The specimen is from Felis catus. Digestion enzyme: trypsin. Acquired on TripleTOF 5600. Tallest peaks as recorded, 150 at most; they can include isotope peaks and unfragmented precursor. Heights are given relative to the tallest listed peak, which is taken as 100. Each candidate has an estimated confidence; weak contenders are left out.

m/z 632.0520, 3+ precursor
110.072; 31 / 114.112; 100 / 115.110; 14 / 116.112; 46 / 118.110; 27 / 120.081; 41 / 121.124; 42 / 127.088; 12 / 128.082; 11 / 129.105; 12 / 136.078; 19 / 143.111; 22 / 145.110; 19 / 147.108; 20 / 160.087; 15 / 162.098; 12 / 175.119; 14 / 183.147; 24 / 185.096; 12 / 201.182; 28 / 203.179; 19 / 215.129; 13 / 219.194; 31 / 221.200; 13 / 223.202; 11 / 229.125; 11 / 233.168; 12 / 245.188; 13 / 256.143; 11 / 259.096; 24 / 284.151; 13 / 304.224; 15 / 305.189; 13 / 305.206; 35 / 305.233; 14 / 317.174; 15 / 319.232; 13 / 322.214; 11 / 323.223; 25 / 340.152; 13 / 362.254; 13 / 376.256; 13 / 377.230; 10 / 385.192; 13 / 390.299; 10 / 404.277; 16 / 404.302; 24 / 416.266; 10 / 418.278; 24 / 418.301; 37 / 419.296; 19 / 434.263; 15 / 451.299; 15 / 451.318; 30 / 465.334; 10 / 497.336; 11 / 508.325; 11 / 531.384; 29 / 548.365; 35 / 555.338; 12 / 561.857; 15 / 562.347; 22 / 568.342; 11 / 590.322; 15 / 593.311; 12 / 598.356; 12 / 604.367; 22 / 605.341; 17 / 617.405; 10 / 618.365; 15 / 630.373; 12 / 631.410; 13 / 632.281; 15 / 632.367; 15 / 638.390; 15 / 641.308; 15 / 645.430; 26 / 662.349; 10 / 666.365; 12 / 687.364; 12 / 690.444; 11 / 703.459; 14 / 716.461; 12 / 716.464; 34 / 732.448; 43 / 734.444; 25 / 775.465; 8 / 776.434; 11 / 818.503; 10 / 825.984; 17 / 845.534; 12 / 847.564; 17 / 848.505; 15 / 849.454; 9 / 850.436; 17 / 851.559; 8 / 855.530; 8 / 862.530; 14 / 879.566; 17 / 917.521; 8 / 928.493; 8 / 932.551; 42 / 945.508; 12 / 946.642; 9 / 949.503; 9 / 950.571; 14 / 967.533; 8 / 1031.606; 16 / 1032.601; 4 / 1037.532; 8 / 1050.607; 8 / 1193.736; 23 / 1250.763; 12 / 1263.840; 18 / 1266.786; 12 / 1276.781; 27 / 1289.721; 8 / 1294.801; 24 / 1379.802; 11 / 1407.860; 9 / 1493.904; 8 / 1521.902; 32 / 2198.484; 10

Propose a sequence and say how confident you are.
[iTRAQ8plex]-ILNAFSVLPSPK[iTRAQ8plex], probability 0.90

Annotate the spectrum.
451.318 = y_1 +K[iTRAQ8plex] | 548.365 = y_2 +P | 732.448 = y_4 +PS | 845.534 = y_5 +L | 418.301 = b_1 +[iTRAQ8plex]-I | 531.384 = b_2 +L | 645.430 = b_3 +N | 716.461 = b_4 +A | 950.571 = b_6 +FS | 617.405 = y_3-H2O | 618.365 = y_3-NH3 | 932.551 = b_6-H2O | 1031.606 = b_7-H2O | 390.299 = a_1 | 114.112 = tag reporter | 115.110 = tag reporter | 116.112 = tag reporter | 118.110 = tag reporter | 1032.601 = b_7-H2O isotope